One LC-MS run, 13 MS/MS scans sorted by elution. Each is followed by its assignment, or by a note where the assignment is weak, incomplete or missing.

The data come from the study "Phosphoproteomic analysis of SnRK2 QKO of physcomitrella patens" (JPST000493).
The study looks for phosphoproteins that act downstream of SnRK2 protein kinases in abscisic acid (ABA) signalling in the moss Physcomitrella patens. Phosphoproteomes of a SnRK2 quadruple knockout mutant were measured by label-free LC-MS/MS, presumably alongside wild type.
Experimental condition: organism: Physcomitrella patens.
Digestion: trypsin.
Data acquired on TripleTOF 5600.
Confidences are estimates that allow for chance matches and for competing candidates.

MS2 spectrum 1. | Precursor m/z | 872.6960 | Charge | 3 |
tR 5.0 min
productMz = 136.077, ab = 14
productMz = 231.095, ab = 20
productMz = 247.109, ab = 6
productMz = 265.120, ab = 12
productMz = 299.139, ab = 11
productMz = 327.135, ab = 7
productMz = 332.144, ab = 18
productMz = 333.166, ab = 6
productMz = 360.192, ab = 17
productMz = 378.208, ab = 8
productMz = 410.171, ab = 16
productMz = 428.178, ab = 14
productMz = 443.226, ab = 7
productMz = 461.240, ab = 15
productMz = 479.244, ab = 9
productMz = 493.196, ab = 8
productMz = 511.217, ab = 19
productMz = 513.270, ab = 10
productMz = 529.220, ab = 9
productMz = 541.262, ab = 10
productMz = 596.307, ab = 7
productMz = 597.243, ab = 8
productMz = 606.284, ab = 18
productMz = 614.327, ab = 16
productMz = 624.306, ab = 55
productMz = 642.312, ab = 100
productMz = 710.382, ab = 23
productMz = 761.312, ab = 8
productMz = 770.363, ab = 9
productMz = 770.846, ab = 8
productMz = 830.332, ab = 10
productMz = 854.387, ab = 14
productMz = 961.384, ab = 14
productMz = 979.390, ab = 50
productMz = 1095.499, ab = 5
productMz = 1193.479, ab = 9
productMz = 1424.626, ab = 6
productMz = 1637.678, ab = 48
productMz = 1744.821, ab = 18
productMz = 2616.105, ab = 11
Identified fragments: y8 at 710.382, y13 at 1193.479, y13^2 at 597.243, y17 at 1637.678, b11 at 979.390, y7-17 at 596.307, y13-98 at 1095.499, b11-18 at 961.384, Y immonium at 136.077
Peptide call: MYQGGAGGEGAPPSYGGSDS[+79.9663]PPSGAGPK (prob. 0.50) / MYQGGAGGEGAPPSYGGS[+79.9663]DSPPSGAGPK (prob. 0.10)
Same sequence; the site is what is uncertain.

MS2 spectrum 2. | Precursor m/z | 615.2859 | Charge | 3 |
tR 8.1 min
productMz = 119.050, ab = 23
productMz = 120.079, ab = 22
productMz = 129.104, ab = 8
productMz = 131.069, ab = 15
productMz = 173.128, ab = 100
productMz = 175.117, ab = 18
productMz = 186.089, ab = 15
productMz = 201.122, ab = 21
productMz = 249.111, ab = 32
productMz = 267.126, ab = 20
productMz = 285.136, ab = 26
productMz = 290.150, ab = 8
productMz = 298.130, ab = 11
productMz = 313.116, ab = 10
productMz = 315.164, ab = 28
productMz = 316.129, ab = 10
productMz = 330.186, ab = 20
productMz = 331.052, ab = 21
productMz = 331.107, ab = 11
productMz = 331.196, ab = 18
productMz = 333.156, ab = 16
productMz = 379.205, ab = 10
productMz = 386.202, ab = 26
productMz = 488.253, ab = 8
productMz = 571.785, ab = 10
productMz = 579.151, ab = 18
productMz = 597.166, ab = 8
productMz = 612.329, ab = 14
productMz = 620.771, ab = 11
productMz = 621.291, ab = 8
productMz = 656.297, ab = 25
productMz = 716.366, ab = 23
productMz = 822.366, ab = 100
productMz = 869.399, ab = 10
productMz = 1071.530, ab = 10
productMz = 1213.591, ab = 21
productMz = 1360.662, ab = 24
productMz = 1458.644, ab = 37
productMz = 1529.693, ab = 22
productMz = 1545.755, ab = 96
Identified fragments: y1 +R at 175.117, y11^2 at 620.771, y12^2 +A at 656.297, y13 +F at 1458.644, y14 +A at 1529.693, y15^2 +N at 822.366, b2 +SI at 201.122, b3 +N at 315.164, b4 +A at 386.202, y7-98^2 at 379.205, y10-98 at 1071.530, y11-98^2 at 571.785, y12-98 at 1213.591, y13-98 at 1360.662, y14-98^2 at 716.366, y15-98 at 1545.755, a2 at 173.128, int NA at 186.089, int AFA at 290.150, int NAF at 333.156, F immonium at 120.079
Peptide call: SINAFAANAEQS[+79.9663]ATGRR (prob. 0.70) / SINAFAANAEQSAT[+79.9663]GRR (prob. 0.30)
Same sequence; the site is what is uncertain.

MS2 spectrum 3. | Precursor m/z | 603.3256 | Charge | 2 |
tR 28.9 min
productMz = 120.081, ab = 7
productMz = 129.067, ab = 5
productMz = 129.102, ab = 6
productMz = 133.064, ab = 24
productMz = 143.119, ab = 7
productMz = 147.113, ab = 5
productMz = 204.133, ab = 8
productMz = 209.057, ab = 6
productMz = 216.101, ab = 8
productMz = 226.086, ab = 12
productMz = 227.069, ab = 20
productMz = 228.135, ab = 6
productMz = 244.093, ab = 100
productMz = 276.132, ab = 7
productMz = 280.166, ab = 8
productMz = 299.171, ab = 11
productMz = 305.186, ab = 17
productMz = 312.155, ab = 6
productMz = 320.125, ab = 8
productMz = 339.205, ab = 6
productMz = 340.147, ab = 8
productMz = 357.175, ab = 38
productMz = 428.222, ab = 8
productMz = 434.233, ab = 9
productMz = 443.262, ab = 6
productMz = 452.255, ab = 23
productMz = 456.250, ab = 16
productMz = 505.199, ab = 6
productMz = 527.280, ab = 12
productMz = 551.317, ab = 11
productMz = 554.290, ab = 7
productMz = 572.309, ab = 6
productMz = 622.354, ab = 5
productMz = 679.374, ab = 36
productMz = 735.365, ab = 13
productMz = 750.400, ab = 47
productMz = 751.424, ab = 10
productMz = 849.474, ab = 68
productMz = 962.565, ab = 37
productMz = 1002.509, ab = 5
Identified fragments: y1 +K at 147.113, y2 +G at 204.133, y3 +T at 305.186, y4 +F at 452.255, y5 +V at 551.317, y6 +A at 622.354, y7 +G at 679.374, y8 +A at 750.400, y9 +V at 849.474, y10 +I at 962.565, b2 +DQ at 244.093, b3 +I at 357.175, b4 +V at 456.250, b5 +A at 527.280, b10 at 1002.509, y1-18 at 129.102, y4-18 at 434.233, b2-18 at 226.086, b2-17 at 227.069, b3-17 at 340.147, a2 at 216.101, int AG at 129.067, int VAG at 228.135, int VAGA at 299.171, F immonium at 120.081
Peptide call: DQIVAGAVFTGK (prob. 0.90)

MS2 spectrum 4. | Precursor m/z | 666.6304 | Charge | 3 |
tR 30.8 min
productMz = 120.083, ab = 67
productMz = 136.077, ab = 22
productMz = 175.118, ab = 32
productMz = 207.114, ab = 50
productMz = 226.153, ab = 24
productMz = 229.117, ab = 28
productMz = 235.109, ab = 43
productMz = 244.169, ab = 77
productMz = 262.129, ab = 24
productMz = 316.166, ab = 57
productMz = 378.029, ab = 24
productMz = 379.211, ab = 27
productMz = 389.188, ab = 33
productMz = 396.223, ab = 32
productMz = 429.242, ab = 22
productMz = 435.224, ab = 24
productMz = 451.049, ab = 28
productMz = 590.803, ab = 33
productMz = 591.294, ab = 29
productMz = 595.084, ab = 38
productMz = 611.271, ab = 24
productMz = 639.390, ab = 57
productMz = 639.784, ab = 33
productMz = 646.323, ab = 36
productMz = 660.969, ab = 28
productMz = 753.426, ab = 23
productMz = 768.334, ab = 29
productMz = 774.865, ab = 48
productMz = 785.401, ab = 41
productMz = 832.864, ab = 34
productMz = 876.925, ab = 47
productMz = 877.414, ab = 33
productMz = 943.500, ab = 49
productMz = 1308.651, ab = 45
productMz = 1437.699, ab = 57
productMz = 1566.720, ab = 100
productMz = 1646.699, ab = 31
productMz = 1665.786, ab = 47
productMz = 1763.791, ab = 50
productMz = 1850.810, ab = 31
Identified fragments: y1 +R at 175.118, y3 +FG at 379.211, y10^2 at 611.271, y11^2 +G at 639.784, y13^2 +EQ at 768.334, y14^2 +E at 832.864, y15 +V at 1763.791, y16 +S at 1850.810, b2 +FS at 235.109, y11-98^2 at 590.803, y12-98 at 1308.651, y13-98 at 1437.699, y14-98 at 1566.720, y14-18 at 1646.699, y15-98 at 1665.786, y16-98^2 at 876.925, b3-18 at 316.166, a2 at 207.114, int VE at 229.117, F immonium at 120.083, Y immonium at 136.077
Peptide call: FSVEEQGSYAPTRS[+79.9663]FGR (prob. 0.50) / FSVEEQGS[+79.9663]YAPTRSFGR (prob. 0.35) / FSVEEQGSYAPT[+79.9663]RSFGR (prob. 0.15)
Same sequence; the site is what is uncertain.

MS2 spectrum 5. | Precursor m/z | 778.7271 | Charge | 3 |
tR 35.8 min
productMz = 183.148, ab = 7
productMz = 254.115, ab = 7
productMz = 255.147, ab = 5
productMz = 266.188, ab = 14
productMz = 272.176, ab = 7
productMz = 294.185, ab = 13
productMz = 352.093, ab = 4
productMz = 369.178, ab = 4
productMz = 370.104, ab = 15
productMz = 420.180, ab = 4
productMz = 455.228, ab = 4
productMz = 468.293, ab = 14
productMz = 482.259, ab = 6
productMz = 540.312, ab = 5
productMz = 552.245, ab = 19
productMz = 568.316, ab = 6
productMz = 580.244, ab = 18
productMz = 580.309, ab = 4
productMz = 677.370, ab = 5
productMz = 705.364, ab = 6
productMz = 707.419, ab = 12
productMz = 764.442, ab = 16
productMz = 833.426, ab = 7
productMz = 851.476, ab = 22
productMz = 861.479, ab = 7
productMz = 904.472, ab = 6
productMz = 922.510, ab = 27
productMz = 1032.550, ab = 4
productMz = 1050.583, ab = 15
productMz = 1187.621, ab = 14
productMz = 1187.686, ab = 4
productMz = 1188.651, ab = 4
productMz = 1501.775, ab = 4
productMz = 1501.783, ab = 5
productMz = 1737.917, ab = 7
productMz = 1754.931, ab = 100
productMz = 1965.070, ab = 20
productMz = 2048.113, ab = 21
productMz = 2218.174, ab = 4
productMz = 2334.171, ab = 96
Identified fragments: y2 +PR at 272.176, y4 +PV at 468.293, y7 +PAA at 707.419, y8 +G at 764.442, y9 +S at 851.476, y10 +A at 922.510, y11 +Q at 1050.583, y12 +H at 1187.621, y15 +SNL at 1501.783, y18 +PGV at 1754.931, y20 +PI at 1965.070, b3 +S[+79.9663]TT at 370.104, b5 +PI at 580.244, y2-17 at 255.147, y11-18 at 1032.550, y18-17 at 1737.917, y21-18 at 2048.113, b3-18 at 352.093, b4-98 at 369.178, b5-98 at 482.259, a5 at 552.245, precursor at 2334.171, int PGVSN at 455.228
Peptide call: S[+79.9663]TTPIPGVSNLHQASGPAAPVPR (prob. 0.55) / STT[+79.9663]PIPGVSNLHQASGPAAPVPR (prob. 0.30) / ST[+79.9663]TPIPGVSNLHQASGPAAPVPR (prob. 0.10)
Same sequence; the site is what is uncertain.

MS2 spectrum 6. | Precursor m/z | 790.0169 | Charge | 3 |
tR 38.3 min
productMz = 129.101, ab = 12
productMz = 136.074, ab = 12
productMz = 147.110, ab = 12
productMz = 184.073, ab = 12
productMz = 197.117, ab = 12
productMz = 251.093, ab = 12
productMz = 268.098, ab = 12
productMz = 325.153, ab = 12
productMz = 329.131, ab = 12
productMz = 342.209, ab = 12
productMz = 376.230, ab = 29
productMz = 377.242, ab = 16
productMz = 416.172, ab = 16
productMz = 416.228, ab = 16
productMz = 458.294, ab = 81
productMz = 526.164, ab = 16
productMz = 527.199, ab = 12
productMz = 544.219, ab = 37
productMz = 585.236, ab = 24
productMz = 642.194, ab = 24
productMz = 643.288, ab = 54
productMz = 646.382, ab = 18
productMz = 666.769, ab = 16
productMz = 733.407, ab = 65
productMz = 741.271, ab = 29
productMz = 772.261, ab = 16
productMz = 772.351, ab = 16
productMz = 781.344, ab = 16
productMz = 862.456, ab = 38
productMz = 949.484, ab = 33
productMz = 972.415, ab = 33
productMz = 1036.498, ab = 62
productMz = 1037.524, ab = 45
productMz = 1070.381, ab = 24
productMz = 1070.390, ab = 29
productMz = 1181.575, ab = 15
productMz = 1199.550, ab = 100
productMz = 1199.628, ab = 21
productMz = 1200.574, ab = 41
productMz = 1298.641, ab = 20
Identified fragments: y1 +K at 147.110, y4 +PTL at 458.294, y6 +ST at 646.382, y7 +S at 733.407, y8 +E at 862.456, y9 +S at 949.484, y10 +S at 1036.498, y12 +VY at 1298.641, b6 at 642.194, b7 +V at 741.271, b10 +SNQ at 1070.390, y1-18 at 129.101, y11-18 at 1181.575, b6-98 at 544.219, b7-98 at 643.288, b10-98 at 972.415, Y immonium at 136.074
Peptide call: S[+79.9663]QSMGAVSNQVYSSESSTPTLK (prob. 0.80) / SQS[+79.9663]MGAVSNQVYSSESSTPTLK (prob. 0.10)
Same sequence; the site is what is uncertain.

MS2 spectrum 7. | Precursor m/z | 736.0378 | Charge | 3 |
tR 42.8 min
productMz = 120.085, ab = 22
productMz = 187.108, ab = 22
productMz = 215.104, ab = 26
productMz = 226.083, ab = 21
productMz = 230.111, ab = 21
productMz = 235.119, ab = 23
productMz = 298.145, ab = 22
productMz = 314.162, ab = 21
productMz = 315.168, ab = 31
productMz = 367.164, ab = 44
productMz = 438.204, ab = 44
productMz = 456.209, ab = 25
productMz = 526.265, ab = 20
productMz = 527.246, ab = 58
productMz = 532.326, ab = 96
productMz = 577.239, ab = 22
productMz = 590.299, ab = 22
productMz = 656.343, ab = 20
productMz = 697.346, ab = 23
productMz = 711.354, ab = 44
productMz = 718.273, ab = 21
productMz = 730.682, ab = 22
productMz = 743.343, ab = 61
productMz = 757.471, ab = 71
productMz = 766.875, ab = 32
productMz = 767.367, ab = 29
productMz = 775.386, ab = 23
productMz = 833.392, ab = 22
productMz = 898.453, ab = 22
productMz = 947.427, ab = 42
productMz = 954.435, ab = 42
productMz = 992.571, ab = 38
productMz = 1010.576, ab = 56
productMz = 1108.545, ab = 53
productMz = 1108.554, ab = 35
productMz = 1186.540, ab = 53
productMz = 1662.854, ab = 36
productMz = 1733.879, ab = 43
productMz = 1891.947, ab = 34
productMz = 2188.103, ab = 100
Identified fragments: y4 at 532.326, y6 +PK at 757.471, y9 +PSS[+79.9663] at 1108.554, y10^2 +A at 590.299, y12^2 +NQ at 711.354, y13^2 +Q at 775.386, y14 +L at 1662.854, y15 +A at 1733.879, y17 +SA at 1891.947, b3 +QSV at 315.168, y9-98 at 1010.576, y13-17^2 at 766.875, b3-17 at 298.145, b5-17 at 456.209, b6-18 at 526.265, b6-17 at 527.246, int SV at 187.108, int PSS[+79.9663]PK at 577.239
Peptide call: QSVSAALQNQAPSS[+79.9663]PKPFLR (prob. 0.80) / QSVSAALQNQAPS[+79.9663]SPKPFLR (prob. 0.10)
Same sequence; the site is what is uncertain.

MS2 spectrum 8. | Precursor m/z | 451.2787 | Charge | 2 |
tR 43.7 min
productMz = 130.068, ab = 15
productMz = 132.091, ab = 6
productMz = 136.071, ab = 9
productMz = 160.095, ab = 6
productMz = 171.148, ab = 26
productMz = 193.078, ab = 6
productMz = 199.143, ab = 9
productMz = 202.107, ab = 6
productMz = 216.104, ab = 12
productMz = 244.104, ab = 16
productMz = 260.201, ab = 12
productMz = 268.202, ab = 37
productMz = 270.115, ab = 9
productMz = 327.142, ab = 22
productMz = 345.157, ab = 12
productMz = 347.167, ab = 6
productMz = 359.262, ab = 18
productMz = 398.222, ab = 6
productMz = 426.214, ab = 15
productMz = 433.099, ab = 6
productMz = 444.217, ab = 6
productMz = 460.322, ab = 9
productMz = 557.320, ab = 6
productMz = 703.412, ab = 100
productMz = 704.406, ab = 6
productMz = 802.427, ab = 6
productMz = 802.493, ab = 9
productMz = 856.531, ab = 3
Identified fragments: y2 +LK at 260.201, y3 +V at 359.262, y4 +T at 460.322, y6 +GW at 703.412, y7 +V at 802.493, b2 +VV at 199.143, a2 at 171.148, int GWT at 345.157
Peptide call: VVGWTVLK (prob. 0.98)

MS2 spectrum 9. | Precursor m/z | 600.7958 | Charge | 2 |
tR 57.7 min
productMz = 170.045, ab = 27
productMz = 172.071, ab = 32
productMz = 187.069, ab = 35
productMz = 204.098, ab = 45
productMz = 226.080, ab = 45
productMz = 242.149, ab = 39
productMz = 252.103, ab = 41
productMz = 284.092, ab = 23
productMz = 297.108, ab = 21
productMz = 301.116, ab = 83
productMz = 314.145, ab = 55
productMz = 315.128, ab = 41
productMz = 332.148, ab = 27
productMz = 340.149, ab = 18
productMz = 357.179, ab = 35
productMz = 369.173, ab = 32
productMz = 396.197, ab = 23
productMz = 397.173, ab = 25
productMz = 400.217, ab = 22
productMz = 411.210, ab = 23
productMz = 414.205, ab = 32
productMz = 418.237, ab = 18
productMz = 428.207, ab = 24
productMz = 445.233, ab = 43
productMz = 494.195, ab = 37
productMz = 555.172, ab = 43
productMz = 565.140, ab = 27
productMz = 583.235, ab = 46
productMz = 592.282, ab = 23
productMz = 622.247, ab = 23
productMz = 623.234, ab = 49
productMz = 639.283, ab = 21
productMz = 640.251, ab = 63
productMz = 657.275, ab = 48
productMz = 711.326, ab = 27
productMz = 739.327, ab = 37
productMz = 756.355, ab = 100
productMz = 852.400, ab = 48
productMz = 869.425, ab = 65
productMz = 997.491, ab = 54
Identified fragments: y2 +NA at 204.098, y4 +LQ at 445.233, b2 +NG at 172.071, b3 +E at 301.116, b4 +L at 414.205, b6 +NE at 657.275, b7 +V at 756.355, b8 +L at 869.425, b9 +Q at 997.491, y2-17 at 187.069, y3-18 at 314.145, y3-17 at 315.128, y4-17 at 428.207, b3-17 at 284.092, b4-17 at 397.173, b6-18 at 639.283, b6-17 at 640.251, b7-17 at 739.327, b8-17 at 852.400, precursor-17^2 at 592.282, int LQ at 242.149
Peptide call: NGELNEVLQNA (prob. 0.99)

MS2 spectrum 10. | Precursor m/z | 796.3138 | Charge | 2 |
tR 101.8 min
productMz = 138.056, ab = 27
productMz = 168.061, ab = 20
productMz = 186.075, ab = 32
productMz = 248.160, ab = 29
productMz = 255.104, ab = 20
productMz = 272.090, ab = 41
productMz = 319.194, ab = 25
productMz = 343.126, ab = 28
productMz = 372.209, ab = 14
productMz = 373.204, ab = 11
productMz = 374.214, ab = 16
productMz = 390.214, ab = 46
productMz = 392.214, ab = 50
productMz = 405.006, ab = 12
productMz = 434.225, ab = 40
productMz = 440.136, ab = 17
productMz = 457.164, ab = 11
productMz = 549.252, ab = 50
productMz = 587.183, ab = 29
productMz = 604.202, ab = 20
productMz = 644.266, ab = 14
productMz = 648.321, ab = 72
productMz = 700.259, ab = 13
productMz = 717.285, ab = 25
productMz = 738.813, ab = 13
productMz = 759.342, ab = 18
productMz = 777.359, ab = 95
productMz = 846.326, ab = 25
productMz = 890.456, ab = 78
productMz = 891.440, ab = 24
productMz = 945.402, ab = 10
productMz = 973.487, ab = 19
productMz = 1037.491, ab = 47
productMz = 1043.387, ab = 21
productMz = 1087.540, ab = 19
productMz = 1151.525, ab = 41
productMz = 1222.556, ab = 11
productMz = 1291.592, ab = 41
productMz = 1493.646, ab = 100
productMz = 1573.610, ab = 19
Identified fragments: y2 +TK at 248.160, y3 +A at 319.194, y4 +D at 434.225, y5 +D at 549.252, y6 +V at 648.321, y7 +E at 777.359, y8 +L at 890.456, y9 +M[+15.9949] at 1037.491, y10 +N at 1151.525, y11 +A at 1222.556, b9 at 1043.387, y7-18 at 759.342, y9-64 at 973.487, y12-18 at 1291.592, b3-98 at 272.090, b4-98 at 343.126, b5-98 at 457.164, b6-98 at 604.202, b7-98 at 717.285, b8-98 at 846.326, b9-98 at 945.402
Peptide call: S[+79.9663]DSANM[+15.9949]LEVDDATK (prob. 0.75) / SDS[+79.9663]ANM[+15.9949]LEVDDATK (prob. 0.20)
Same sequence; the site is what is uncertain.

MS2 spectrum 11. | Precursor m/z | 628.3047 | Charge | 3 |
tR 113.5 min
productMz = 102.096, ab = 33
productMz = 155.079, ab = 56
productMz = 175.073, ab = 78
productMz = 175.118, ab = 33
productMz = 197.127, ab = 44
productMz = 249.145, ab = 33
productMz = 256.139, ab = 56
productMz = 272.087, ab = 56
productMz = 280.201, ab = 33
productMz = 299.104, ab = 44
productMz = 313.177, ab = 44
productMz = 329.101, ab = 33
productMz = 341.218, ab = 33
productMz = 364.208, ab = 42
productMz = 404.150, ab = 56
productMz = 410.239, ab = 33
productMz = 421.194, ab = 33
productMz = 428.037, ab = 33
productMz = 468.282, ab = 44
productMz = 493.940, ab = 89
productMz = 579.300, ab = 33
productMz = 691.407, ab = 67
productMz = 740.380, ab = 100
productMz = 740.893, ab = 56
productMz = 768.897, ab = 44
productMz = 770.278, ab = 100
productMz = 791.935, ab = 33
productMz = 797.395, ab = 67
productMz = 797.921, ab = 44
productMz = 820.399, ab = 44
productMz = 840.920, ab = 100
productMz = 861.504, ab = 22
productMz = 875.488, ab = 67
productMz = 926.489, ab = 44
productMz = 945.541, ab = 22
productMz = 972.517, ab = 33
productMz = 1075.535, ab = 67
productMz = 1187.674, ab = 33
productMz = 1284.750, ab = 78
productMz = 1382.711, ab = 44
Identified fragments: y3 +PPK at 341.218, y7 at 820.399, y10 +PAS at 1075.535, y13 +PPL at 1382.711, y14^2 +P at 740.380, y15^2 +G at 768.897, y16^2 +G at 797.395, y17^2 +S at 840.920, y4-98 at 410.239, y12-98 at 1187.674, y13-98 at 1284.750, y14-98^2 at 691.407, y17-98^2 at 791.935, b3-18 at 272.087, a2 at 175.073
Peptide call: DSSGGPPPLPASPSKS[+79.9663]PPK (prob. 0.95)

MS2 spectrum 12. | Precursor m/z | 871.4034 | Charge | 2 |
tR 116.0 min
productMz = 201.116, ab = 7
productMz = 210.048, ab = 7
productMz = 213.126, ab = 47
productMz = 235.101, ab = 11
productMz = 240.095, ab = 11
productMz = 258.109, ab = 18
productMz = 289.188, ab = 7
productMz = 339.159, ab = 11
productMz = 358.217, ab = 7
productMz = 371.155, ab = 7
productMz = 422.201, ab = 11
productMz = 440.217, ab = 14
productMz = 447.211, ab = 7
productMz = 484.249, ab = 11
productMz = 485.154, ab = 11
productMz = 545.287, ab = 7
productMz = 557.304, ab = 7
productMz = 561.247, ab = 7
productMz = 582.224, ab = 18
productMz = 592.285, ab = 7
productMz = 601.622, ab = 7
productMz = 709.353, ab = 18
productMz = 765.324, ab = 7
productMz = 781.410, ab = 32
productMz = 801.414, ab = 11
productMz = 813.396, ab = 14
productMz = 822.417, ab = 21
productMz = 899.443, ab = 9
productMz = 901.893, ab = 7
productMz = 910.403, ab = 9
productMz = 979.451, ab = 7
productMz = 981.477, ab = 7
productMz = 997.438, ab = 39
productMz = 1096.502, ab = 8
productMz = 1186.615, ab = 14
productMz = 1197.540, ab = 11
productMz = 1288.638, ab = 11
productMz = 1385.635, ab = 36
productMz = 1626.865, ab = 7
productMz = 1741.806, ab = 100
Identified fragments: y6 at 582.224, y9 +SLQ at 910.403, y10 +S at 997.438, y11 +V at 1096.502, y12 +T at 1197.540, y14 +TS at 1385.635, b2 +EQ at 258.109, y6-98 at 484.249, y10-98 at 899.443, y13-98 at 1186.615, b2-18 at 240.095, b4-18 at 440.217, precursor-98^2 at 822.417, precursor at 1741.806
Peptide call: EQVTSTVSSLQGS[+79.9663]PGGK (prob. 0.99)

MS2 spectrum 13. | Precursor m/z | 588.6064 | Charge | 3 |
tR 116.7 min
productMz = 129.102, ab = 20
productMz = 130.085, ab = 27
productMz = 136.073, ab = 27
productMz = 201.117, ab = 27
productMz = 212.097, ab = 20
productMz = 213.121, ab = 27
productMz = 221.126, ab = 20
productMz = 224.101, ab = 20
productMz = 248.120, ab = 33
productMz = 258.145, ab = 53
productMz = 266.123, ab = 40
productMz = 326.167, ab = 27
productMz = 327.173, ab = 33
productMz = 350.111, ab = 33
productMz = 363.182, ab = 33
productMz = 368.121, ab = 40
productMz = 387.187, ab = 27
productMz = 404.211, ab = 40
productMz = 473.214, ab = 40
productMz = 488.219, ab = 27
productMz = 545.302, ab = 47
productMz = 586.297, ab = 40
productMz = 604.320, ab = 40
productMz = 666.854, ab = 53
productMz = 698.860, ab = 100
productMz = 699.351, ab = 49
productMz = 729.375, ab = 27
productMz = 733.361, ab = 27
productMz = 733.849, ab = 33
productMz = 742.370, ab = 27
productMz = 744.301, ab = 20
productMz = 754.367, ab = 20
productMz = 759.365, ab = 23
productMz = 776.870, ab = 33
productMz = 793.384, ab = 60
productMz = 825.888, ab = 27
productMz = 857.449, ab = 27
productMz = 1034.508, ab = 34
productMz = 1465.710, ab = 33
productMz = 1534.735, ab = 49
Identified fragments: y6 at 793.384, y8 +LQ at 1034.508, y9^2 +H at 586.297, y12^2 +PGA at 698.860, b3 +LSS[+79.9663] at 368.121, y1-18 at 129.102, y1-17 at 130.085, y2-18 at 258.145, y3-18 at 387.187, y7-64 at 857.449, y12-64^2 at 666.854, y13-98 at 1465.710, y13-98^2 at 733.361, y14-98^2 at 776.870, b3-18 at 350.111, int PGAH at 363.182, int PGAHLQ at 604.320
Peptide call: LSS[+79.9663]PGAHLQIQM[+15.9949]EEK (prob. 0.75) / LS[+79.9663]SPGAHLQIQM[+15.9949]EEK (prob. 0.15)
Same sequence; the site is what is uncertain.